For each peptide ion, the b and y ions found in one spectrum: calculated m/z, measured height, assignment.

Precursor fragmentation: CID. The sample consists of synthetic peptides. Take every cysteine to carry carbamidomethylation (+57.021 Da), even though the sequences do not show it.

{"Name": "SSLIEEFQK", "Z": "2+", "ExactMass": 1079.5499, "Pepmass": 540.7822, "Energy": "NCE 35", "peak_mz": [175.07, 275.17, 288.16, 397.21, 401.24, 422.24, 453.75, 497.27, 530.28, 551.28, 659.32, 680.33, 793.41, 806.39, 906.49, 934.45], "relInt": [4, 2, 24, 1, 30, 10, 47, 4, 7, 23, 6, 100, 70, 4, 27, 16], "label": ["b2", "y2", "b3", "y6++", "b4", "y3", "y7++", "y8++", "b5", "y4", "b6", "y5", "y6", "b7", "y7", "b8"]}

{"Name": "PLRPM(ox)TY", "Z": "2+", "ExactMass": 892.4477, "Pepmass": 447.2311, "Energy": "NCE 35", "peak_mz": [182.08, 211.14, 283.13, 306.17, 356.69, 367.25, 398.70, 430.16, 464.30, 527.22, 611.33, 683.32, 712.38, 796.40], "relInt": [45, 21, 38, 19, 100, 94, 1, 32, 4, 60, 59, 87, 51, 35], "label": ["y1", "b2", "y2", "b5++", "b6++", "b3", "y6++", "y3", "b4", "y4", "b5", "y5", "b6", "y6"]}

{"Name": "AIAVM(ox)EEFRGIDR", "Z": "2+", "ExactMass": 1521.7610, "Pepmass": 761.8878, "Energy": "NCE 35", "peak_mz": [256.17, 290.15, 355.23, 382.21, 403.23, 446.74, 460.25, 502.27, 511.26, 532.27, 560.78, 584.77, 616.35, 617.32, 631.31, 634.31, 669.83, 674.83, 726.37, 892.46, 907.42, 1021.51, 1063.52, 1120.55, 1168.54, 1233.63, 1348.66], "relInt": [10, 3, 6, 7, 3, 7, 29, 9, 3, 4, 2, 3, 11, 5, 8, 7, 7, 1, 6, 11, 4, 3, 13, 1, 3, 9, 100], "label": ["b3", "y2", "b4", "y6++", "y3", "y7++", "y4", "b5", "y8++", "b9++", "b10++", "y9++", "y5", "b11++", "b6", "y10++", "y11++", "b12++", "y12++", "y7", "b8", "y8", "b9", "b10", "y9", "b11", "b12"]}

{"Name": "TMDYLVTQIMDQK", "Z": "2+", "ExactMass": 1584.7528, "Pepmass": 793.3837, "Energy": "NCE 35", "peak_mz": [233.10, 275.17, 348.12, 390.20, 511.19, 521.24, 619.83, 624.27, 634.32, 677.34, 723.34, 742.86, 762.38, 824.39, 863.43, 952.44, 962.50, 1065.53, 1075.58, 1196.57, 1238.64, 1311.60, 1353.67, 1439.65], "relInt": [2, 12, 10, 62, 7, 46, 1, 19, 36, 4, 40, 1, 41, 9, 100, 17, 55, 41, 24, 75, 13, 18, 16, 7], "label": ["b2", "y2", "b3", "y3", "b4", "y4", "y10++", "b5", "y5", "y11++", "b6", "y12++", "y6", "b7", "y7", "b8", "y8", "b9", "y9", "b10", "y10", "b11", "y11", "b12"]}

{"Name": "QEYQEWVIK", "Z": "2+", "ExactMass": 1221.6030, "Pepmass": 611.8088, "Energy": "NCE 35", "peak_mz": [258.11, 260.20, 359.27, 421.17, 483.26, 545.34, 674.39, 802.45, 965.51], "relInt": [12, 38, 38, 25, 62, 88, 100, 50, 50], "label": ["b2", "y2", "y3", "b3", "y7++", "y4", "y5", "y6", "y7"]}

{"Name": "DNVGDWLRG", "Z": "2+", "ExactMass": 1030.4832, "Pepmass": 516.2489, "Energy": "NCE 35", "peak_mz": [230.08, 232.14, 329.15, 345.22, 386.17, 401.71, 458.74, 478.73, 501.19, 531.30, 646.33, 687.27, 703.35, 800.36, 802.42], "relInt": [47, 13, 26, 15, 6, 10, 4, 37, 19, 21, 14, 6, 100, 6, 23], "label": ["b2", "y2", "b3", "y3", "b4", "y7++", "y8++", "b8++", "b5", "y4", "y5", "b6", "y6", "b7", "y7"]}

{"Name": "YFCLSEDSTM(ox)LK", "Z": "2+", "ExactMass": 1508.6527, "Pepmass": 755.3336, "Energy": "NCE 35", "peak_mz": [260.20, 311.14, 407.23, 471.17, 508.28, 584.25, 595.31, 600.27, 671.29, 673.80, 710.34, 800.33, 839.38, 915.36, 926.41, 1002.39, 1039.50, 1103.44, 1199.53, 1250.47, 1346.60, 1363.55], "relInt": [3, 11, 5, 38, 7, 11, 14, 49, 6, 10, 26, 3, 31, 6, 100, 3, 47, 2, 43, 3, 2, 5], "label": ["y2", "b2", "y3", "b3", "y4", "b4", "y5", "y10++", "b5", "y11++", "y6", "b6", "y7", "b7", "y8", "b8", "y9", "b9", "y10", "b10", "y11", "b11"]}